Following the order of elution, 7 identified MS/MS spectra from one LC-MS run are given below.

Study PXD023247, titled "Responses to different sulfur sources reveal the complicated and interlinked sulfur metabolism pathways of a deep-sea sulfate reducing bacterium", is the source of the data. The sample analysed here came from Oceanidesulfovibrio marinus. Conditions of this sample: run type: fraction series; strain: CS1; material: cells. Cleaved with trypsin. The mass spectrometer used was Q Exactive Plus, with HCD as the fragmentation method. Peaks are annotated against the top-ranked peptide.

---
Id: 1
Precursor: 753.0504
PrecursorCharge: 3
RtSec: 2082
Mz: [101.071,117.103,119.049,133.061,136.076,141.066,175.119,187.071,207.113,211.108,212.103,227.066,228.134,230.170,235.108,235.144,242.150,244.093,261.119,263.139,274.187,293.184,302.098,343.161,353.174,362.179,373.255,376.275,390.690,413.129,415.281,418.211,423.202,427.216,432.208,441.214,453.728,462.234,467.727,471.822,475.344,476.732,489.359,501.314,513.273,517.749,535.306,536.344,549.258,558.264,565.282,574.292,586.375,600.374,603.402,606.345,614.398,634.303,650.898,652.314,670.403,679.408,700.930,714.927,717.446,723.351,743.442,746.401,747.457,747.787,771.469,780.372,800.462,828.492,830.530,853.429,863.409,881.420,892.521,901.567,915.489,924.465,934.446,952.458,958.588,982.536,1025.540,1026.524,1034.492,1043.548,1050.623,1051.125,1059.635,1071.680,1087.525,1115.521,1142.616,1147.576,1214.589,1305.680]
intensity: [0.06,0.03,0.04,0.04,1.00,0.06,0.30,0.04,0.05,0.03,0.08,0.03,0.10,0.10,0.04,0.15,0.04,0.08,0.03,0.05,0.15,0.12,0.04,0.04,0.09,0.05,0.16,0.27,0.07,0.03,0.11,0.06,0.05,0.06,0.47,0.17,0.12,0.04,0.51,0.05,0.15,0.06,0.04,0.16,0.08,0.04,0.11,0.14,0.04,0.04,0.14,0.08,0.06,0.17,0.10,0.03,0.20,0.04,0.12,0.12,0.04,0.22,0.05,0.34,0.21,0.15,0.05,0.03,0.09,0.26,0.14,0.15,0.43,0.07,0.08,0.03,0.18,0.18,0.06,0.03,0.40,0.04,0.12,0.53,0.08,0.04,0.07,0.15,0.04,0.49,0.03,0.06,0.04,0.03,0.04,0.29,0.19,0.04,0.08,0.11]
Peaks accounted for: 101.071 -> Imm-Q, 136.076 -> Imm-Y, 175.119 -> y1+, 187.071 -> int. GE, 207.113 -> int. AY-CO, 228.134 -> int. VQ, 230.170 -> cleaved tag, 235.108 -> int. AY, 235.144 -> int. YV-CO, 242.150 -> int. LQ, 244.093 -> int. QD, 263.139 -> int. YV, 274.187 -> y2+, 302.098 -> int. DGE, 343.161 -> int. VQD, 373.255 -> y3+, 462.234 -> int. AYVQ, 501.314 -> y4+, 513.273 -> y9-H2O++, 565.282 -> b3+, 614.398 -> y5+, 634.303 -> b4-H2O+, 652.314 -> b4+, 723.351 -> b5+, 743.442 -> y6+, 780.372 -> b6+, 800.462 -> y7+, 853.429 -> a7+, 863.409 -> b7-H2O+, 881.420 -> b7+, 915.489 -> y8+, 924.465 -> a8+, 934.446 -> b8-H2O+, 952.458 -> b8+, 1025.540 -> y9-H2O+, 1026.524 -> y9-NH3+, 1043.548 -> y9+, 1087.525 -> a9+, 1115.521 -> b9+, 1142.616 -> y10+, 1214.589 -> b10+, 1305.680 -> y11+
Likeliest peptide: [+229.1629]-GYDSAGTAYVQDGELQVVR
Estimated confidence: 99%
Precursor mass error: +3.0 ppm
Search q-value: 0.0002
Protein match: Glutamine--fructose-6-phosphate aminotransferase [isomerizing] (glmS, A0ABX6NHY8)
Likely interfering peptide: [+229.1629]-K[+229.1629]LEIEQTGALNQVK[+229.1629], 3+, precursor 753.46. Ions: 376.275 -> y1+, 475.344 -> y2+, 603.402 -> y3+, 717.446 -> y4+, 830.530 -> y5+, 901.567 -> y6+, 958.588 -> y7+, 1059.635 -> y8+, 1071.680 -> b5+

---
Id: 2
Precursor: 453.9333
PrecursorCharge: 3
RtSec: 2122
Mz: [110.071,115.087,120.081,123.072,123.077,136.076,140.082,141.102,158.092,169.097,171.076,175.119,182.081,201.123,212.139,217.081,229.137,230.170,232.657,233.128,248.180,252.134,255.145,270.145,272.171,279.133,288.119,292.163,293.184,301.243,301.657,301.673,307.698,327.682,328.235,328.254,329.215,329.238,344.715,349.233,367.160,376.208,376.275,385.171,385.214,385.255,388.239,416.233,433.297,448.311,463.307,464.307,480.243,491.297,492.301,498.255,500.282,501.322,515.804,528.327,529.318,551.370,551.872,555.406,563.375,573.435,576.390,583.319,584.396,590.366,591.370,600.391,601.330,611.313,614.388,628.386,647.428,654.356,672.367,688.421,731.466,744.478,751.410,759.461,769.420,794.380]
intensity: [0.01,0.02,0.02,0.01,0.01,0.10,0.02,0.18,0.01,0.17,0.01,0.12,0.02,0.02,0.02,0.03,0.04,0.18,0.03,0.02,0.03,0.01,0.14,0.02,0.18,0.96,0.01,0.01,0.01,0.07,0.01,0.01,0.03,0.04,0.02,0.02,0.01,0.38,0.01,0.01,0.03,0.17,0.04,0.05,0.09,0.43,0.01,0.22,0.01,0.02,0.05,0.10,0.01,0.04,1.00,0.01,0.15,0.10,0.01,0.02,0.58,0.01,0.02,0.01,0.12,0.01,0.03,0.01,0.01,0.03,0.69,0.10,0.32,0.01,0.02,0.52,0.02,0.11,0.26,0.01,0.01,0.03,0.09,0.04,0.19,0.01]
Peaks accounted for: 136.076 -> Imm-Y, 141.102 -> int. PA-CO, 158.092 -> y1-NH3+, 169.097 -> int. PA, 175.119 -> y1+, 217.081 -> int. TD, 230.170 -> cleaved tag, 252.134 -> int. PAT-H2O, 255.145 -> y2-NH3+, 270.145 -> int. PAT, 272.171 -> y2+, 288.119 -> int. ATD, 292.163 -> y5-H2O++, 301.243 -> a1+, 327.682 -> y6-H2O++, 329.238 -> b1+, 376.208 -> y7-H2O++, 385.171 -> int. PATD, 385.214 -> y7++, 385.255 -> y3+, 464.307 -> a2+, 492.301 -> b2+, 498.255 -> int. PATDI, 500.282 -> y4+, 563.375 -> a3+, 583.319 -> y5-H2O+, 591.370 -> b3+, 601.330 -> y5+, 654.356 -> y6-H2O+, 672.367 -> y6+, 688.421 -> b4+, 731.466 -> a5+, 751.410 -> y7-H2O+, 759.461 -> b5+, 769.420 -> y7+
Likeliest peptide: [+229.1629]-VYVPATDIPR
Estimated confidence: 99%
Precursor mass error: +1.5 ppm
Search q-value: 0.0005
Protein match: Small ribosomal subunit protein uS8 (rpsH, A0A6P1ZCN8)

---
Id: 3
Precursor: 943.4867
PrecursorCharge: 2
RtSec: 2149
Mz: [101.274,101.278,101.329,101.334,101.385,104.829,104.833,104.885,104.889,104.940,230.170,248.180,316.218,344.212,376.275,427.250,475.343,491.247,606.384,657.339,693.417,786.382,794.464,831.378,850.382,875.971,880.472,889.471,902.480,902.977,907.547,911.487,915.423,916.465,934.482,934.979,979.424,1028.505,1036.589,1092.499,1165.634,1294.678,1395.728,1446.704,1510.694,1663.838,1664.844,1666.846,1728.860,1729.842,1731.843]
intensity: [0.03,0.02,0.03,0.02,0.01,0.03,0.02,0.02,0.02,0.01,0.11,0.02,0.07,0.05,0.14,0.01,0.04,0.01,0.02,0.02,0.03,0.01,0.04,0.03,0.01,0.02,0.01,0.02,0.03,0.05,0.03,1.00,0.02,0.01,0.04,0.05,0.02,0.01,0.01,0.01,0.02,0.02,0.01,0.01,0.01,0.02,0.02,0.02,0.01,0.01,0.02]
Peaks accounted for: 230.170 -> cleaved tag, 316.218 -> a1+, 344.212 -> b1+, 376.275 -> y1+, 427.250 -> b2-CH4SO+, 475.343 -> y2+, 491.247 -> b2+, 606.384 -> y3+, 657.339 -> b4-CH4SO+, 693.417 -> y4+, 786.382 -> b5-CH4SO+, 794.464 -> y5+, 850.382 -> b5+, 907.547 -> y6+, 911.487 -> precursor-CH4SO++, 915.423 -> b6-CH4SO+, 934.482 -> precursor-H2O++, 934.979 -> precursor-NH3++, 979.424 -> b6+, 1028.505 -> b7-CH4SO+, 1036.589 -> y7+, 1092.499 -> b7+, 1165.634 -> y8+, 1294.678 -> y9+, 1395.728 -> y10+, 1446.704 -> b11-CH4SO+, 1510.694 -> b11+
Likeliest peptide: [+229.1629]-NM[+15.9949]TEEEITSMVK[+229.1629]
Estimated confidence: 99%
Precursor mass error: +0.5 ppm
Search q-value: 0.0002
Protein match: Transcriptional regulator (DQK91_08620, A0A6P1ZL39)

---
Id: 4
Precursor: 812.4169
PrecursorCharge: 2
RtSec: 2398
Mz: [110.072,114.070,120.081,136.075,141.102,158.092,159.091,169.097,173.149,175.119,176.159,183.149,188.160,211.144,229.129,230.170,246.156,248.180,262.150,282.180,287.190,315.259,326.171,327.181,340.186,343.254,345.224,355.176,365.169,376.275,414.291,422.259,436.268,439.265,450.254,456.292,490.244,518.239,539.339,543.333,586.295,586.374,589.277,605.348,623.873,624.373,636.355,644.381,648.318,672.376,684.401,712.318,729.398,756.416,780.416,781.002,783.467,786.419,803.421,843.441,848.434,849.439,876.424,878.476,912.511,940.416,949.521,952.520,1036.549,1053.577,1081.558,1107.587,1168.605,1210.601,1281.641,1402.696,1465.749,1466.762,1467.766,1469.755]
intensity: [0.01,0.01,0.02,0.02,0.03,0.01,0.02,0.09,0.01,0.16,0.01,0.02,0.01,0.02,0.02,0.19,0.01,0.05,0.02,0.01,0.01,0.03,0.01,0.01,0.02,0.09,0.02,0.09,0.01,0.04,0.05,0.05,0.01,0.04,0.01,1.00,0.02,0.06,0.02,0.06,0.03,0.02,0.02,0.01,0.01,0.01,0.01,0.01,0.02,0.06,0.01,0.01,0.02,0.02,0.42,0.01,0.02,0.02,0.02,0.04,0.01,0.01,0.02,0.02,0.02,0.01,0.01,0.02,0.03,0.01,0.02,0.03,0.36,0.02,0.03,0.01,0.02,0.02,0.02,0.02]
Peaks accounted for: 136.075 -> Imm-Y, 158.092 -> y1-NH3+, 175.119 -> y1+, 230.170 -> cleaved tag, 287.190 -> b1+, 345.224 -> y3+, 422.259 -> a2+, 450.254 -> b2+, 648.318 -> b4-CH4SO+, 684.401 -> y6+, 712.318 -> b4+, 780.416 -> precursor-CH4SO++, 783.467 -> y7+, 803.421 -> precursor-H2O++, 876.424 -> b6-CH4SO+, 912.511 -> y8+, 940.416 -> b6+
Likeliest peptide: [+229.1629]-GYM[+15.9949]DEVPLEAVR
Estimated confidence: 85%
Precursor mass error: +1.0 ppm
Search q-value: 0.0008
Protein match: ATP synthase subunit alpha (atpA, A0A6P1ZNI9)
Likely interfering peptide: [+229.1629]-LAEEGGGPLDPLAR, 2+, precursor 812.45. Ions: 246.156 -> y2+, 414.291 -> b2+, 456.292 -> y4+, 543.333 -> b3+, 672.376 -> b4+, 729.398 -> b5+, 786.419 -> b6+, 843.441 -> b7+, 952.520 -> y10+, 1053.577 -> b9+, 1081.558 -> y11+, 1168.605 -> b10+, 1210.601 -> y12+, 1281.641 -> y13+

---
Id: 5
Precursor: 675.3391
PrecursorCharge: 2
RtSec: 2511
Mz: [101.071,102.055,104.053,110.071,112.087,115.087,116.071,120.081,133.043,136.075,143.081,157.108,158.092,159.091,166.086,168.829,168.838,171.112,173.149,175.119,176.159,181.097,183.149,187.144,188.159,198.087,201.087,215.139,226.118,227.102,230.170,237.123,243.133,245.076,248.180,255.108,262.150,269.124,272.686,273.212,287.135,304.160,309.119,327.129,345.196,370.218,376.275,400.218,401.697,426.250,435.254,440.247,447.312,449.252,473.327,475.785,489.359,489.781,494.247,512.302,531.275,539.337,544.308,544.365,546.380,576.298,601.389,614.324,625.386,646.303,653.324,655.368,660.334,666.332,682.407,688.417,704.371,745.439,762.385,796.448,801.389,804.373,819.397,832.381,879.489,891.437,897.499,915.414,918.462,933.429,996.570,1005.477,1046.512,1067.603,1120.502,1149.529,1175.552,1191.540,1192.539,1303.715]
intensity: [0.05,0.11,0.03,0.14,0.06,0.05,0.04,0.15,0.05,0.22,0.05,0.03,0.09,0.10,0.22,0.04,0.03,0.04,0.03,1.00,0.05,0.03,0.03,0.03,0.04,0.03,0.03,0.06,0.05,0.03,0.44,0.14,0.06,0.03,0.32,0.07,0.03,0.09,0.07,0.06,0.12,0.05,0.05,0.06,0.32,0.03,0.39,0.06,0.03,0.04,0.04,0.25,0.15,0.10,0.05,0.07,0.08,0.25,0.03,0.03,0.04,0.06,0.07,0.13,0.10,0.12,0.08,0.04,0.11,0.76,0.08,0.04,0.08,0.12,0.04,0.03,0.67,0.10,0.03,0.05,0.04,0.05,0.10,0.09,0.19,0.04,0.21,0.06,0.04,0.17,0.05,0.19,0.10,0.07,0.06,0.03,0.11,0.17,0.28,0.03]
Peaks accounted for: 102.055 -> Imm-E, 112.087 -> Imm-R-NH3, 157.108 -> y1-H2O+, 158.092 -> y1-NH3+, 159.091 -> Imm-W, 175.119 -> y1+, 230.170 -> cleaved tag, 287.135 -> y2-NH3+, 304.160 -> y2+, 345.196 -> b1+, 400.218 -> y3-NH3+, 531.275 -> b2+, 646.303 -> b3+, 666.332 -> precursor-H2O++, 704.371 -> y5+, 801.389 -> y6-H2O+, 819.397 -> y6+, 832.381 -> b4+, 915.414 -> b5-H2O+, 933.429 -> b5+, 1005.477 -> y7+, 1046.512 -> b6+, 1175.552 -> b7+
Likeliest peptide: [+229.1629]-DWDWTLER
Estimated confidence: 99%
Precursor mass error: +1.6 ppm
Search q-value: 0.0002

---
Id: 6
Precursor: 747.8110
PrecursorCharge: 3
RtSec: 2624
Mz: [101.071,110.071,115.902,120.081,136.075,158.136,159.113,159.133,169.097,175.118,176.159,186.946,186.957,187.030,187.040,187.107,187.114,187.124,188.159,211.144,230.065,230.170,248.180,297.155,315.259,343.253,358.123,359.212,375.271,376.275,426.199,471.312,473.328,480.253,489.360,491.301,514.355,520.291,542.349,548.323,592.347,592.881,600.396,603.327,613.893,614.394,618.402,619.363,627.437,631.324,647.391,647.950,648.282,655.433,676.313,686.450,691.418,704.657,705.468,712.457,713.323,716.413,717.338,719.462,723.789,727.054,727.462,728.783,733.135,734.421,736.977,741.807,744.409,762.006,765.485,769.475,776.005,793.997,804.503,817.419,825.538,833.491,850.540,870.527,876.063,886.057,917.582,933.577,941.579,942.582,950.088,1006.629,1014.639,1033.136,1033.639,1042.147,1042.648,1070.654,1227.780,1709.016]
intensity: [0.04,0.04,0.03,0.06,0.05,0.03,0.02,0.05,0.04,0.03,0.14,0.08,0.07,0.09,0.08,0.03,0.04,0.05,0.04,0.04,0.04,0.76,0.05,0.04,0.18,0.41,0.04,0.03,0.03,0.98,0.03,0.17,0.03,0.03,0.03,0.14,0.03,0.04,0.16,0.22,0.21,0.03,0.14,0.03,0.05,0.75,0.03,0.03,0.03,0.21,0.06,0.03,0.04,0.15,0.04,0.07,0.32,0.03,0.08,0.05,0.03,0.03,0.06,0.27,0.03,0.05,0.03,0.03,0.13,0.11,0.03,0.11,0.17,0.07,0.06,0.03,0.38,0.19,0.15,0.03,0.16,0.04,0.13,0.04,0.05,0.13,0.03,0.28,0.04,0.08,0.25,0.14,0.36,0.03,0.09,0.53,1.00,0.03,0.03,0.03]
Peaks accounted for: 101.071 -> Imm-Q, 211.144 -> int. PL, 230.170 -> cleaved tag, 315.259 -> a1+, 343.253 -> b1+, 376.275 -> y1+, 471.312 -> b2+, 491.301 -> y2+, 514.355 -> a3+, 542.349 -> b3+, 592.347 -> y3+, 614.394 -> b8++, 627.437 -> a4+, 655.433 -> b4+, 686.450 -> y8++, 691.418 -> y4+, 712.457 -> b5+, 719.462 -> b10++, 736.977 -> y9++, 741.807 -> precursor-H2O+++, 765.485 -> y10++, 769.475 -> b6+, 776.005 -> b11++, 793.997 -> y11++, 804.503 -> y5+, 825.538 -> b12++, 850.540 -> y12++, 870.527 -> b7+, 876.063 -> b13++, 886.057 -> y13++, 917.582 -> y6+, 933.577 -> b14++, 941.579 -> y14-NH3++, 950.088 -> y14++, 1014.639 -> y7+, 1227.780 -> b8+
Likeliest peptide: [+229.1629]-IQALGGTK[+229.1629]PLIVTDK[+229.1629]
Estimated confidence: 99%
Precursor mass error: +1.6 ppm
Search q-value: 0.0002
Protein match: Iron-containing alcohol dehydrogenase (DQK91_21595, A0A6P1Z9T4)

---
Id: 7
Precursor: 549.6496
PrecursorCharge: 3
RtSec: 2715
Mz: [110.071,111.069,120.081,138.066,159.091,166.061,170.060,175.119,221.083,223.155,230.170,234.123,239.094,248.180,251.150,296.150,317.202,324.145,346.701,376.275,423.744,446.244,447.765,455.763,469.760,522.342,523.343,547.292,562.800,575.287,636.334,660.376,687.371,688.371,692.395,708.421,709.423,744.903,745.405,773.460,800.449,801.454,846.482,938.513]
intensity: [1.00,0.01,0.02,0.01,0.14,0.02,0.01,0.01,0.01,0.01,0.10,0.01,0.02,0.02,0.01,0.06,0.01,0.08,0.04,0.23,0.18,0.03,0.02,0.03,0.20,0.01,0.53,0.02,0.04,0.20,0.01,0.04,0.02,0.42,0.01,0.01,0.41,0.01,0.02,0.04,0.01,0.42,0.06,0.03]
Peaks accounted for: 110.071 -> Imm-H, 120.081 -> Imm-F, 159.091 -> Imm-W, 223.155 -> int. IH-CO, 230.170 -> cleaved tag, 251.150 -> int. IH, 296.150 -> int. HW-CO, 317.202 -> b1+, 324.145 -> int. HW, 346.701 -> y3-NH3++, 376.275 -> y1+, 423.744 -> y4++, 446.244 -> b2+, 469.760 -> b6++, 523.343 -> y2+, 547.292 -> a3+, 562.800 -> b7++, 575.287 -> b3+, 636.334 -> b8++, 660.376 -> a4+, 688.371 -> b4+, 692.395 -> y3-NH3+, 709.423 -> y3+, 773.460 -> a5+, 801.454 -> b5+, 846.482 -> y4+, 938.513 -> b6+
Likeliest peptide: [+229.1629]-SEELIHWFK[+229.1629]
Estimated confidence: 99%
Precursor mass error: +2.2 ppm
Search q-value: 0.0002
Protein match: Acetyl-coenzyme A synthetase (acs, A0ABX6NI47)